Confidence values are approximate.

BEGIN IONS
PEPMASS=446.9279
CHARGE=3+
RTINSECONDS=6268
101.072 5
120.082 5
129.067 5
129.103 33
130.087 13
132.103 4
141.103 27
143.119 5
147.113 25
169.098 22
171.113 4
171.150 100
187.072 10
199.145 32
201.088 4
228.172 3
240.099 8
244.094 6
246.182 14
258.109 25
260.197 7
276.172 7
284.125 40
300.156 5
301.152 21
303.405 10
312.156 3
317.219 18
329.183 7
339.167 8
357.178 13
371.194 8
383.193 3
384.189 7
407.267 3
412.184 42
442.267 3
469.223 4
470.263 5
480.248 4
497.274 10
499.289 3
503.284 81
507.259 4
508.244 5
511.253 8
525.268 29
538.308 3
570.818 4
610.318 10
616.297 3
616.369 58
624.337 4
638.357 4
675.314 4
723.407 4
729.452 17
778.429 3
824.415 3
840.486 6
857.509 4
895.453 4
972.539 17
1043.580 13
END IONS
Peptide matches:
1. VVPADQLLGEAVK [0.99]
PTMs: none | Chemical formula: C60H103N15O19 | Calculated mass: 1337.7555 Da | Bond coverage: 10 of 12 | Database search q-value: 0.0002 | Species: Drosophila melanogaster
Matched peaks: a2 171.150 | y5 503.284 | y6 616.369 | PADQ internal 412.184 | PAD internal 284.125 | y1-H2O 129.103 | b2 199.145 | PADQL internal 525.268 | PA-CO internal 141.103 | GEA internal 258.109 | y1 147.113 | PA internal 169.098 | y3 317.219 | y9 972.539 | y7 729.452 | y2 246.182 | y10 1043.580 | DQL internal 357.178 | y1-NH3 130.087 | AD internal 187.072 | b6 610.318 | LGEA internal 371.194 | GEA-H2O internal 240.099 | y8-NH3 840.486 | DQ internal 244.094 | imm(Q) 101.072 | LG-CO internal 143.119 | DQLL internal 470.263 | LGE internal 300.156 | PADQLL internal 638.357 | y8 857.509 | LG internal 171.113 | y11²⁺ 570.818 | b7 723.407 | EA internal 201.088 | y2-H2O 228.172 | VPAD internal 383.193

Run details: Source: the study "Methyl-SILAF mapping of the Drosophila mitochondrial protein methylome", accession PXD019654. organism=Drosophila melanogaster. The protease used was trypsin. Precursor fragmentation: HCD.